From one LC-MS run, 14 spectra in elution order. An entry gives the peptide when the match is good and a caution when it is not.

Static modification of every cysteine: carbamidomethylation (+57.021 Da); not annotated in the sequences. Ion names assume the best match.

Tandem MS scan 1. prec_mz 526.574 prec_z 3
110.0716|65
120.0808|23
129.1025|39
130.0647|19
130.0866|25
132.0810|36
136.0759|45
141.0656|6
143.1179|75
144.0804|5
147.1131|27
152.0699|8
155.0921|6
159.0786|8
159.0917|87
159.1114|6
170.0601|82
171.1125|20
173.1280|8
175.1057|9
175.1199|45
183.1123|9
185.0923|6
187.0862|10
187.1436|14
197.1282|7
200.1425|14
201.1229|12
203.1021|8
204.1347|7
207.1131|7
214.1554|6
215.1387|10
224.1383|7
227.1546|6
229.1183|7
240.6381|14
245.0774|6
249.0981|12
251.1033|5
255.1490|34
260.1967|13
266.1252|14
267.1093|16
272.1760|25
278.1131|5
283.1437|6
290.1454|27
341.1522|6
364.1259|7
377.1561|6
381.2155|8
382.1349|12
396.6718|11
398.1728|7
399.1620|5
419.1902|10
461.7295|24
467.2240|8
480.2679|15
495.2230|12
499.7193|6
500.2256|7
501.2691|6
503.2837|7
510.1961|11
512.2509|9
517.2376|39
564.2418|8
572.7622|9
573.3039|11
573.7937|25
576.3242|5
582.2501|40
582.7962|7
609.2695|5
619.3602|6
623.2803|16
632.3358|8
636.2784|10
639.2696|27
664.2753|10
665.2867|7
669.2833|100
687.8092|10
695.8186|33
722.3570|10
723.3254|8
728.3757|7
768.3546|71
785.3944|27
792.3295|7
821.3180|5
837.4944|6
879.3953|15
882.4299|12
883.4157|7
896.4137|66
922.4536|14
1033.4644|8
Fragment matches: 175.1199: y1 +R, 290.1454: y2 +D, 419.1902: y3 +E, 582.2501: y4 +Y, 669.2833: y5 +S, 768.3546: y6 +V, 896.4137: y7 +Q, 1033.4644: y8 +H, 517.2376: y8^2, 639.2696: y10^2 +DE, 695.8186: y11^2 +L, 341.1522: b5^2, 564.2418: y4-H2O, 879.3953: y7-NH3, 572.7622: y9-H2O^2, 792.3295: b6-NH3, 396.6718: b6-NH3^2, 272.1760: a2, 201.1229: LD-CO internal, 229.1183: LD internal, 245.0774: DE internal, 249.0981: EH-H2O internal, 251.1033: SY internal, 266.1252: HQ internal, 267.1093: EH internal, 364.1259: DEH-H2O internal, 382.1349: DEH internal, 495.2230: LDEH internal, 510.1961: DEHQ internal, 110.0716: imm. H, 136.0759: imm. Y, 159.0917: imm. W
ID: WLDEHQVSYEDR selected as M+1, probability 0.99
Modified residues: none | Taxon: Anaerostipes caccae | Residues whose order the peaks leave open: D3-E4

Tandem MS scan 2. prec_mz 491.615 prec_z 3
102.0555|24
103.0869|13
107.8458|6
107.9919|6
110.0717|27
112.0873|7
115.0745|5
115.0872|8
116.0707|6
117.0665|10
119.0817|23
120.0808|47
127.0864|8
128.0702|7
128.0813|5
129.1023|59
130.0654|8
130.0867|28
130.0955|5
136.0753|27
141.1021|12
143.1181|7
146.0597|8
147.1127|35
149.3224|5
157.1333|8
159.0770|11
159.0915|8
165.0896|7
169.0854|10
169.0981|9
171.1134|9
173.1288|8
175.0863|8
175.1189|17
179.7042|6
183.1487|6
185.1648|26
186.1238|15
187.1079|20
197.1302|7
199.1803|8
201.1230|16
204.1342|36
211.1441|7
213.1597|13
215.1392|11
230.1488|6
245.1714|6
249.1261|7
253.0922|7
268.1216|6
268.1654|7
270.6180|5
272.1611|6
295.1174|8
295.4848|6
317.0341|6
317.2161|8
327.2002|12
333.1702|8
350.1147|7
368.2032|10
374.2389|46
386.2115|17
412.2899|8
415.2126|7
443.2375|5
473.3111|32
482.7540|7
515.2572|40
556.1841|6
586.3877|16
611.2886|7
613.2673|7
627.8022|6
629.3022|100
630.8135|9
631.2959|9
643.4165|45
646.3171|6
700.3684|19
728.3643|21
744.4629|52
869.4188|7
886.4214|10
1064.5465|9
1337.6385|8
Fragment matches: 147.1127: y1 +K, 204.1342: y2 +G, 317.2161: y3 +L, 374.2389: y4 +G, 473.3111: y5 +V, 586.3877: y6 +I, 643.4165: y7 +G, 744.4629: y8 +T, 386.2115: b4, 515.2572: b5 +E, 629.3022: b6 +N, 728.3643: b7 +V, 415.2126: b8^2 +T, 886.4214: b9 +G, 129.1023: y1-H2O, 130.0867: y1-NH3, 186.1238: y2-H2O, 187.1079: y2-NH3, 368.2032: b4-H2O, 249.1261: b5-H2O^2, 611.2886: b6-H2O, 869.4188: b9-NH3, 700.3684: a7, 143.1181: GI-CO internal, 159.0770: GT internal, 171.1134: GI internal, 173.1288: VT-CO internal, 185.1648: IV-CO internal, 201.1230: VT internal, 213.1597: IV internal, 272.1611: TGI internal, 327.2002: GIVG internal, 102.0555: imm. E, 112.0873: imm. R-NH3
ID: RAGTENVTGIVGLGK selected as M+1, probability 0.99
Modified residues: none | Taxon: Anaerostipes caccae | Residues whose order the peaks leave open: R1-T4

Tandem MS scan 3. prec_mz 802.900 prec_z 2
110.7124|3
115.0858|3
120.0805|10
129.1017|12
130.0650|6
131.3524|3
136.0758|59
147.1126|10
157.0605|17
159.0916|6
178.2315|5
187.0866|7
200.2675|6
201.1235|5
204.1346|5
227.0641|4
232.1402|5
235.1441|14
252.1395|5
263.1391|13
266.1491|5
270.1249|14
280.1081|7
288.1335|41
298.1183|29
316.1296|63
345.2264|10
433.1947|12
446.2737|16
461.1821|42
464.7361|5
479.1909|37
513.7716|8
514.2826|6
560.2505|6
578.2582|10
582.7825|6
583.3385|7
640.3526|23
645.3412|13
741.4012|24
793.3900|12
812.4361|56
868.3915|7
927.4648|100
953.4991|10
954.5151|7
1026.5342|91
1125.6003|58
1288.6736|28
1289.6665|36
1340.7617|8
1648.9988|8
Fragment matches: 232.1402: y2 +GR, 345.2264: y3 +L, 446.2737: y4 +T, 583.3385: y5 +H, 640.3526: y6 +G, 741.4012: y7 +T, 812.4361: y8 +A, 927.4648: y9 +D, 1026.5342: y10 +V, 513.7716: y10^2, 1125.6003: y11 +V, 1288.6736: y12 +Y, 316.1296: b2 +EW, 479.1909: b3 +Y, 578.2582: b4 +V, 298.1183: b2-H2O, 461.1821: b3-H2O, 560.2505: b4-H2O, 288.1335: a2, 793.3900: parent-H2O^2, 235.1441: YV-CO internal, 263.1391: YV internal, 136.0758: imm. Y, 159.0916: imm. W, 1289.6665: y12 isotope
ID: EWYVVDATGHTLGR selected as M+1, probability 0.99
Modified residues: none | Taxon: Anaerostipes caccae | Residues whose order the peaks leave open: E1-W2, G13-R14

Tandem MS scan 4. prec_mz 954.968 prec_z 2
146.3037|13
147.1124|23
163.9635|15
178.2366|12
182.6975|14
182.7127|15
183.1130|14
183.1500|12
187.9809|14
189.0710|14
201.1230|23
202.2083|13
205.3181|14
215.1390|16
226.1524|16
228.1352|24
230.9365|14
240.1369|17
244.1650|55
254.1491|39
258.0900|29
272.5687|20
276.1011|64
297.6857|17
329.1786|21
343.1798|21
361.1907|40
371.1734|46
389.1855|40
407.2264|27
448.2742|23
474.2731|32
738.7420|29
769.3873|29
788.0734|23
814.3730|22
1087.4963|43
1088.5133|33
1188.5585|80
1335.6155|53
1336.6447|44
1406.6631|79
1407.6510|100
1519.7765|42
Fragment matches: 147.1124: y1 +K, 244.1650: y2 +P, 407.2264: y3 +Y, 769.3873: y7, 1087.4963: y11, 1188.5585: y12 +T, 1335.6155: y13 +F, 1406.6631: y14 +A, 189.0710: b2 +MG, 276.1011: b3 +S, 389.1855: b4 +L, 258.0900: b3-H2O, 371.1734: b4-H2O, 361.1907: a4, 183.1130: SL-H2O internal, 201.1230: SL internal
ID: MGSLIAFTGSSSGAAYYPK selected as M+1, probability 0.99
Modified residues: none | Taxon: Anaerostipes caccae | Residues whose order the peaks leave open: M1-G2, G9-S12, G13-Y16

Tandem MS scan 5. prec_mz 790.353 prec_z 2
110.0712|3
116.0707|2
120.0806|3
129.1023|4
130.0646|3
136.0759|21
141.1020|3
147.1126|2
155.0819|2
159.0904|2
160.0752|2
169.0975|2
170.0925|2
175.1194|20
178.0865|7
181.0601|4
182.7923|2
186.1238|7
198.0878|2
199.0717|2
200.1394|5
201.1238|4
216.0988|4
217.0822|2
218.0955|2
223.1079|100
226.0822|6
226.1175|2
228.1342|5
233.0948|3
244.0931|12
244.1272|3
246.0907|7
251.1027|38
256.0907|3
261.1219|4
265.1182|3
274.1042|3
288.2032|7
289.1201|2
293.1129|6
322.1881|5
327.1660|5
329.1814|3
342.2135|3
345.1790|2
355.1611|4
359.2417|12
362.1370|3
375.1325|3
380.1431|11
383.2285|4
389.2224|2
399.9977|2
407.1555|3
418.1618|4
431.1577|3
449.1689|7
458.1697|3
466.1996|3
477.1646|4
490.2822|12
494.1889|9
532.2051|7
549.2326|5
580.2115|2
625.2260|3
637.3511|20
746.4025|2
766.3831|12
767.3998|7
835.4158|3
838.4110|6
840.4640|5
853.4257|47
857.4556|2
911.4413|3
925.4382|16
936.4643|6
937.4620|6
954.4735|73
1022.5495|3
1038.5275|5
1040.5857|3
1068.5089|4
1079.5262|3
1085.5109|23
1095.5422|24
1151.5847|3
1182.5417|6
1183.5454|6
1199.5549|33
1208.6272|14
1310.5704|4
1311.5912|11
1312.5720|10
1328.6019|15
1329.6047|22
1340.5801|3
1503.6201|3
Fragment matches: 175.1194: y1 +R, 288.2032: y2 +I, 359.2417: y3 +A, 490.2822: y4 +M, 637.3511: y5 +F, 853.4257: y7 +SE, 954.4735: y8 +T, 1085.5109: y9 +M, 1199.5549: y10 +N, 1328.6019: y11 +E, 251.1027: b2 +SY, 380.1431: b3 +E, 494.1889: b4 +N, 625.2260: b5 +M, 342.2135: y3-NH3, 835.4158: y7-H2O, 936.4643: y8-H2O, 1182.5417: y10-NH3, 233.0948: b2-H2O, 362.1370: b3-H2O, 477.1646: b4-NH3, 223.1079: a2, 199.0717: SE-H2O internal, 216.0988: EN-CO internal, 217.0822: SE internal, 218.0955: NM-CO internal, 226.0822: EN-H2O internal, 244.0931: EN internal, 246.0907: NM internal, 265.1182: YE-CO internal, 293.1129: YE internal, 375.1325: ENM internal, 407.1555: YEN internal, 449.1689: MTSE internal, 120.0806: imm. F, 136.0759: imm. Y, 937.4620: y8-H2O isotope, 1183.5454: y10-NH3 isotope, 1329.6047: y11 isotope
ID: SYENMTSEFMAIR selected as M+1, probability 0.99
Modified residues: none | Taxon: Anaerostipes caccae | Residues whose order the peaks leave open: S1-Y2, S7-E8

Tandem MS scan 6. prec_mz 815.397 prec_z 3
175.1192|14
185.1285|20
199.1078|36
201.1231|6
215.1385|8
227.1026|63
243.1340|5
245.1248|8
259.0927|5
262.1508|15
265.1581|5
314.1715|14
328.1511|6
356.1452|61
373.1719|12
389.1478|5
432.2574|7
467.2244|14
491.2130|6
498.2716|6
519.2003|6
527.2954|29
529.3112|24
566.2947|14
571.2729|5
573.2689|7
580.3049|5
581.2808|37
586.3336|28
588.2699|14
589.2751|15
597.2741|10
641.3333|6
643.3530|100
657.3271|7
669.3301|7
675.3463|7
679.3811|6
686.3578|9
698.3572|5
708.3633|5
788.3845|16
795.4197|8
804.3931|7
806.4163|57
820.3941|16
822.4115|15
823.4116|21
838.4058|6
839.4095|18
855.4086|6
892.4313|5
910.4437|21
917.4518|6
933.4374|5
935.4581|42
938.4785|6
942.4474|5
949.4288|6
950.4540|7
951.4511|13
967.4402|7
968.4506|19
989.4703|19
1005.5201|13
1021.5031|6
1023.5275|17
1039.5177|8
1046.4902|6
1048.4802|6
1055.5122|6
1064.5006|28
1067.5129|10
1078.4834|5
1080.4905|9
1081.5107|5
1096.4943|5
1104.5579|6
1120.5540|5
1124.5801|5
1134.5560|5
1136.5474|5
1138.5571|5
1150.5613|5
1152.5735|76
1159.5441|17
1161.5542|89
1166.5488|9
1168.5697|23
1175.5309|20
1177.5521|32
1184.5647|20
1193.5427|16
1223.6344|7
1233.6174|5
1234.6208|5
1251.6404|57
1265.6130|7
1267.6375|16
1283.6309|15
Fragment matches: 175.1192: y1 +R, 262.1508: y2 +S, 432.2574: y4 +GL, 529.3112: y5 +P, 265.1581: y5^2, 586.3336: y6 +G, 643.3530: y7 +G, 806.4163: y8 +Y, 935.4581: y9 +E, 1064.5006: y10 +E, 1161.5542: y11 +P, 581.2808: y11^2, 185.1285: b2 +AI, 314.1715: b3 +E, 855.4086: b7, 1055.5122: b9 +SL, 1184.5647: b10 +E, 1283.6309: b11 +V, 245.1248: y2-NH3, 917.4518: y9-H2O, 1046.4902: y10-H2O, 1166.5488: b10-H2O, 1265.6130: b11-H2O, 949.4288: b17-H2O^2, 356.1452: PEE internal
ID: AIEM[Oxidation]QLH[Oxidation]SLEVPEEYGGPGLSR, probability 0.35 or AIEMQLH[Oxidation]SLEVP[Oxidation]EEYGGPGLSR, probability 0.30 or another sequence or form, probability 0.35

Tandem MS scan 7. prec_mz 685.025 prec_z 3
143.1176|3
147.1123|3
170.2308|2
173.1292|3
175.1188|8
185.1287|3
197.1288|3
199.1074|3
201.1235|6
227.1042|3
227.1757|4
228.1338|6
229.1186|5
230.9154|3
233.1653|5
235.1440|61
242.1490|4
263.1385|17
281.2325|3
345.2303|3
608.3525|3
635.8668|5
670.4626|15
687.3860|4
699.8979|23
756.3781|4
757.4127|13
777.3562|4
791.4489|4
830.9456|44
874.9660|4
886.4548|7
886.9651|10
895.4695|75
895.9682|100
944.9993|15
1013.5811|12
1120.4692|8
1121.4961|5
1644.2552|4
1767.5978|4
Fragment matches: 175.1188: y1 +R, 670.4626: y6, 1013.5811: y9 +PMD, 635.8668: y11^2 +TR, 699.8979: y12^2 +Q, 757.4127: y13^2 +D, 830.9456: y14^2 +F, 895.4695: y15^2 +E, 944.9993: y16^2 +V, 263.1385: b2 +YV, 886.4548: y15-H2O^2, 886.9651: y15-NH3^2, 235.1440: a2, 201.1235: VE-CO internal, 227.1757: LI internal, 229.1186: VE internal, 895.9682: y15^2 isotope
ID: YVEFDQTRPMDLVLIGR selected as M+1, probability 0.99
Modified residues: none | Taxon: Anaerostipes caccae | Residues whose order the peaks leave open: T7-R8, P9-D11, L12-G16

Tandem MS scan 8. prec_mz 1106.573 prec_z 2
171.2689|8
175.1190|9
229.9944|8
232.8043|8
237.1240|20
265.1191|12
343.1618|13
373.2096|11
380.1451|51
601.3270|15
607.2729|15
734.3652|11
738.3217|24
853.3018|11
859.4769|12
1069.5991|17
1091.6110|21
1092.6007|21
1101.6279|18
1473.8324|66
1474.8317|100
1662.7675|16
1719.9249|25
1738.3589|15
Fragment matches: 373.2096: y3 +PEK, 1091.6110: y10, 1473.8324: y14, 265.1191: b2 +TY, 380.1451: b3 +D, 607.2729: b5 +IN, 738.3217: b6 +M, 237.1240: a2, 343.1618: DIN internal, 1474.8317: y14 isotope
ID: TYDINMPSVVGVYLTGKPEK selected as M+1, probability 0.90
Modified residues: none | Taxon: Anaerostipes caccae | Residues whose order the peaks leave open: T1-Y2, I4-N5, P7-V10, G11-K17, P18-K20

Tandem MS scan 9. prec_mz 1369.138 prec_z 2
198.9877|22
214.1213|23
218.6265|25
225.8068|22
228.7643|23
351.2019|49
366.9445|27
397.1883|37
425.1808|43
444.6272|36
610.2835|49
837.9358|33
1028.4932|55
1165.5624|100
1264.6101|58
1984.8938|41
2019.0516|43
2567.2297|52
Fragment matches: 351.2019: y3 +GFK, 610.2835: y6 +SGD, 1028.4932: y10, 1165.5624: y11 +H, 425.1808: b4, 397.1883: a4
ID: GYGFISQEGGDDVFVHFSAISGDGFK selected as M+1, probability 0.60 or another sequence or form, probability 0.40

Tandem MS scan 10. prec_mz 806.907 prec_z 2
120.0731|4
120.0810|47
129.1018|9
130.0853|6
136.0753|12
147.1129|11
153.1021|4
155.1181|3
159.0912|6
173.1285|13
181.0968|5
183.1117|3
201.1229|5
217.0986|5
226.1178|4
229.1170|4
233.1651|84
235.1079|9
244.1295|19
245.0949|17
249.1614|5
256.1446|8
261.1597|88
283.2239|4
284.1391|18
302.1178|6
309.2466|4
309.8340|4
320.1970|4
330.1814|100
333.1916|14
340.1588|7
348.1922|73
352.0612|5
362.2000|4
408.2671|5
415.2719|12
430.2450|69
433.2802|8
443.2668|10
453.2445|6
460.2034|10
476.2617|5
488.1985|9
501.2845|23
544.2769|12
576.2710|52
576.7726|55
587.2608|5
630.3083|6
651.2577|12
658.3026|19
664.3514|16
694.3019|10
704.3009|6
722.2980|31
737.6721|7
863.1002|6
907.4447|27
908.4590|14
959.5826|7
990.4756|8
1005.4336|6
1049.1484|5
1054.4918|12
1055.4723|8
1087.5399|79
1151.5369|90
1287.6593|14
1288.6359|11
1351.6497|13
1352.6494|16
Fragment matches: 147.1129: y1 +K, 333.1916: y2 +W, 430.2450: y3 +P, 501.2845: y4 +A, 664.3514: y5 +Y, 907.4447: y7 +GW, 1054.4918: y8 +M[Oxidation], 1151.5369: y9 +P, 576.2710: y9^2, 1351.6497: y11 +SL, 261.1597: b2 +LF, 348.1922: b3 +S, 129.1018: y1-H2O, 130.0853: y1-NH3, 1087.5399: y9-CH4SO, 1287.6593: y11-CH4SO, 330.1814: b3-H2O, 443.2668: b4-H2O, 233.1651: a2, 320.1970: a3, 173.1285: SL-CO internal, 183.1117: SL-H2O internal, 201.1229: SL internal, 217.0986: PM[Oxidation]-CO internal, 235.1079: FS internal, 245.0949: PM[Oxidation] internal, 256.1446: PW-CO internal, 284.1391: PW internal, 302.1178: PM[Oxidation]G internal, 488.1985: PM[Oxidation]GW internal, 651.2577: PM[Oxidation]GWY internal, 722.2980: PM[Oxidation]GWYA internal, 120.0810: imm. F, 136.0753: imm. Y, 159.0912: imm. W, 576.7726: y9^2 isotope, 1352.6494: y11 isotope
ID: LFSLPM[Oxidation]GWYAPWK selected as M+1, probability 0.98
Modified residues: oxidation on M6 | Taxon: Anaerostipes caccae | Residues whose order the peaks leave open: L1-F2, G7-W8

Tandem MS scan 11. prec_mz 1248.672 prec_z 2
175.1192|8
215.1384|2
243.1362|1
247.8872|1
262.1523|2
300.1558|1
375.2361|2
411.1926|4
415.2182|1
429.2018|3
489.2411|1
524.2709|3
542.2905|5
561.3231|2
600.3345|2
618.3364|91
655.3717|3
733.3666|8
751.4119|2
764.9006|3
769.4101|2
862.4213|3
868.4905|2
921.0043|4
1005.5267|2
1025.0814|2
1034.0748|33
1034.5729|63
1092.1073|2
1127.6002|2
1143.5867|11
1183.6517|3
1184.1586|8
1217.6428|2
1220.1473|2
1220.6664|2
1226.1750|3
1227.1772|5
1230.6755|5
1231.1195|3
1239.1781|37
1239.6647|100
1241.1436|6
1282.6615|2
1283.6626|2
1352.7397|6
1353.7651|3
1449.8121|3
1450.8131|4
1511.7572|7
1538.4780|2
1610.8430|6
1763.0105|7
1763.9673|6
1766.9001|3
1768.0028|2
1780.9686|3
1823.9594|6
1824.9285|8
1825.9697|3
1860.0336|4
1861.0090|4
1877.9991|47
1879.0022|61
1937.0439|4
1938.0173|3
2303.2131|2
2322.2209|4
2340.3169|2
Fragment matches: 175.1192: y1 +R, 262.1523: y2 +S, 375.2361: y3 +I, 561.3231: y4 +W, 618.3364: y5 +G, 733.3666: y6 +D, 862.4213: y7 +E, 1143.5867: y10 +PAI, 764.9006: y14^2, 921.0043: y18^2, 1034.0748: y20^2 +LL, 1183.6517: y23^2 +LAD, 243.1362: b2 +EL, 429.2018: b4 +AD, 542.2905: b5 +L, 655.3717: b6 +L, 769.4101: b8 +GG, 868.4905: b9 +V, 1352.7397: b14, 1449.8121: b15 +P, 1763.0105: b18 +AIE, 1877.9991: b19 +D, 600.3345: y5-H2O, 1282.6615: y11-NH3, 1511.7572: y14-NH3, 1610.8430: y15-NH3, 1766.9001: y17-NH3, 1823.9594: y18-NH3, 1937.0439: y19-NH3, 1025.0814: y20-H2O^2, 411.1926: b4-H2O, 524.2709: b5-H2O, 751.4119: b8-H2O, 1861.0090: b19-NH3, 2303.2131: b23-H2O, 215.1384: a2, 1239.1781: parent-H2O^2, 1239.6647: parent-NH3^2, 300.1558: LAD internal, 1034.5729: y20^2 isotope, 1184.1586: y23^2 isotope, 1283.6626: y11-NH3 isotope, 1450.8131: b15 isotope, 1879.0022: b19 isotope
ID: ELADLLGGVVGATRPAIEDGWISR selected as M+1, probability 0.99
Modified residues: none | Taxon: Anaerostipes caccae | Residues whose order the peaks leave open: A3-D4, G11-R14, A16-I17

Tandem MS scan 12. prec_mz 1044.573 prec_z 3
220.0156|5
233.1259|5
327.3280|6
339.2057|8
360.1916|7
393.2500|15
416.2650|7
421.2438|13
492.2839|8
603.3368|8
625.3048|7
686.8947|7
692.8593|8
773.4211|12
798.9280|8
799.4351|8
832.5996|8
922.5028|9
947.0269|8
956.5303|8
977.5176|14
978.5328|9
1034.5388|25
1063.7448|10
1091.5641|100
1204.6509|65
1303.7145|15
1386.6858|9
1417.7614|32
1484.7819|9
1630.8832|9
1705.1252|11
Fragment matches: 416.2650: y4, 773.4211: y8, 977.5176: y10 +GF, 1034.5388: y11 +G, 1091.5641: y12 +G, 1204.6509: y13 +I, 1303.7145: y14 +V, 1417.7614: y15 +N, 922.5028: y19^2, 339.2057: b3 +QPL, 421.2438: b4-NH3, 492.2839: b5-NH3, 978.5328: b10-H2O, 692.8593: b13-H2O^2, 1484.7819: b14-NH3, 798.9280: b15-H2O^2, 799.4351: b15-NH3^2
ID: QPLVATDTLGKYDVLVNVIGGGFTGQAGAIR selected as M+1, probability 0.90
Modified residues: none | Taxon: Anaerostipes caccae | Residues whose order the peaks leave open: Q1-L3, V4-Y12, D13-V16, G22-F23, T24-A27, G28-R31

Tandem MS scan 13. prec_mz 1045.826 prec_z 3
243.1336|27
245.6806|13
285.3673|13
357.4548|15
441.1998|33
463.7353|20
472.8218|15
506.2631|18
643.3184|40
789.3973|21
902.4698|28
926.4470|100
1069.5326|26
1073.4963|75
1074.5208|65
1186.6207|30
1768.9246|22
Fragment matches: 506.2631: y5, 643.3184: y6 +H, 926.4470: y8 +PW, 463.7353: y8^2, 1073.4963: y9 +F, 1186.6207: y10 +I, 243.1336: b2 +IE, 441.1998: b4-H2O
ID: IEESDM[Oxidation]YLYPDLDSFLIFPWHSQSGK selected as M+2, probability 0.50 or IEESDMYLYP[Oxidation]DLDSFLIFPWHSQSGK selected as M+2, probability 0.10 or another sequence or form, probability 0.40

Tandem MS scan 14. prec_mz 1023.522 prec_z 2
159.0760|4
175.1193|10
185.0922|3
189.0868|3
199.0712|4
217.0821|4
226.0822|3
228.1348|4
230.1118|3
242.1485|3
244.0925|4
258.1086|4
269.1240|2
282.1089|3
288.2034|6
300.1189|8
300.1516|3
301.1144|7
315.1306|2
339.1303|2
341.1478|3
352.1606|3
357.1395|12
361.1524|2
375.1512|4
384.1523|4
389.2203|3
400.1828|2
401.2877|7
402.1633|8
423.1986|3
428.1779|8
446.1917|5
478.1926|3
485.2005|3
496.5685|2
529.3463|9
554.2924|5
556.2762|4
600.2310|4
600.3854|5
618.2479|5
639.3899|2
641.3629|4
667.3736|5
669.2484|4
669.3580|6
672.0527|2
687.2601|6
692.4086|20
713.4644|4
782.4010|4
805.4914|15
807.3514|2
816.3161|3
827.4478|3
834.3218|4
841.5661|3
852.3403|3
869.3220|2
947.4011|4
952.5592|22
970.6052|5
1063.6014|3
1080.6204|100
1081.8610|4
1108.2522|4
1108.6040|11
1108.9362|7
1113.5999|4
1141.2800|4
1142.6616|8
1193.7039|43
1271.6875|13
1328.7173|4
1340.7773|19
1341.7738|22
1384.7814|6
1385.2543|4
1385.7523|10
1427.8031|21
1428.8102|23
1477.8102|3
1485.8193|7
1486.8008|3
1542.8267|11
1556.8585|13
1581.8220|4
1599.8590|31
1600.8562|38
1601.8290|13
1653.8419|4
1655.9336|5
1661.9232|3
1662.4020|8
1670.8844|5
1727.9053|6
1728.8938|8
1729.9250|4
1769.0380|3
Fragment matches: 175.1193: y1 +R, 288.2034: y2 +L, 401.2877: y3 +L, 529.3463: y4 +Q, 692.4086: y5 +Y, 805.4914: y6 +L, 952.5592: y7 +F, 1080.6204: y9 +GA, 1193.7039: y10 +I, 1340.7773: y11 +F, 1427.8031: y12 +S, 1542.8267: y13 +D, 1599.8590: y14 +G, 1670.8844: y15 +A, 1727.9053: y16 +G, 217.0821: b2 +DT, 375.1512: b4 +TG, 446.1917: b5 +A, 852.3403: b9, 1063.6014: y9-NH3, 1581.8220: y14-H2O, 1653.8419: y15-NH3, 827.4478: y15-NH3^2, 199.0712: b2-H2O, 300.1189: b3-H2O, 357.1395: b4-H2O, 428.1779: b5-H2O, 485.2005: b6-H2O, 600.2310: b7-H2O, 687.2601: b8-H2O, 834.3218: b9-H2O, 947.4011: b10-H2O, 189.0868: a2, 159.0760: TG internal, 230.1118: TGA internal, 242.1485: QL internal, 244.0925: AGD internal, 301.1144: GAGD internal, 389.2203: FIGA internal, 1341.7738: y11 isotope, 1428.8102: y12 isotope, 1600.8562: y14 isotope, 1728.8938: y16 isotope
ID: DTTGAGDSFIGAFLYQLLR selected as M+1, probability 0.99
Modified residues: none | Taxon: Anaerostipes caccae | Residues whose order the peaks leave open: D1-T2, G11-A12

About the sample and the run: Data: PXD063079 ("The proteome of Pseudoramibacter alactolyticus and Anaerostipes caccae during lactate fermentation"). The study covers Anaerostipes caccae and Pseudoramibacter alactolyticus. Conditions of this sample: material: cells; time: mid-exponential phase. Digested with trypsin. How were the spectra acquired? On Q Exactive, using HCD.